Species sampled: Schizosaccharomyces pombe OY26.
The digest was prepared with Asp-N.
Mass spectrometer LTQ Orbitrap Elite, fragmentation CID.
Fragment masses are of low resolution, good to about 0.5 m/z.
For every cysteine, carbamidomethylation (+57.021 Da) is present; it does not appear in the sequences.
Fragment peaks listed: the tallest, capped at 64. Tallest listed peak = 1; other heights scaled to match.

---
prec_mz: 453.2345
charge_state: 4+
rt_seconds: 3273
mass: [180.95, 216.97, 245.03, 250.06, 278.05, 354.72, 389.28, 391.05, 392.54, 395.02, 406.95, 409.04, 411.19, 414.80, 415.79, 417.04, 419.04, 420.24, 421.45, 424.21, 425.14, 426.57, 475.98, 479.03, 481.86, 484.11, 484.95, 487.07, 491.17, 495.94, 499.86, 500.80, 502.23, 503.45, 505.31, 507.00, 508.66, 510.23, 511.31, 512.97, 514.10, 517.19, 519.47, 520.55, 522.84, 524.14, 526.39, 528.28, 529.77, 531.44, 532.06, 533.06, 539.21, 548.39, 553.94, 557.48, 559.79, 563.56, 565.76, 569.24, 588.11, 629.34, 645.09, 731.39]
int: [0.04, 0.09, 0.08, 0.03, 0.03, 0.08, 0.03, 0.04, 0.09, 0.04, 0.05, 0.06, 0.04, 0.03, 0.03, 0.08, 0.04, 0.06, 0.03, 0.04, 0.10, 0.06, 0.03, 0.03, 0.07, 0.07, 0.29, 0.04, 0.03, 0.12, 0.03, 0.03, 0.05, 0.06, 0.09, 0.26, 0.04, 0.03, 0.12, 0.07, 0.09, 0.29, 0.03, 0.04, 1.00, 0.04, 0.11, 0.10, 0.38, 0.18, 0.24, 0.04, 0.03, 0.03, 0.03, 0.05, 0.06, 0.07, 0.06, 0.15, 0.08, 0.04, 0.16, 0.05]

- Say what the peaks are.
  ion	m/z
y13+++	522.84
y12+++	484.95
y9++	531.44
y11++	645.09
y8++	495.94
y10+++	392.54
a2	216.97
b2	245.03
y3	389.28

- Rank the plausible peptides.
  DENYNLAKTQMLKNK 99%

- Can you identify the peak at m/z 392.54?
  m/z 392.54 = y10+++; the last 10 residues (LAKTQMLKNK), charge 3+.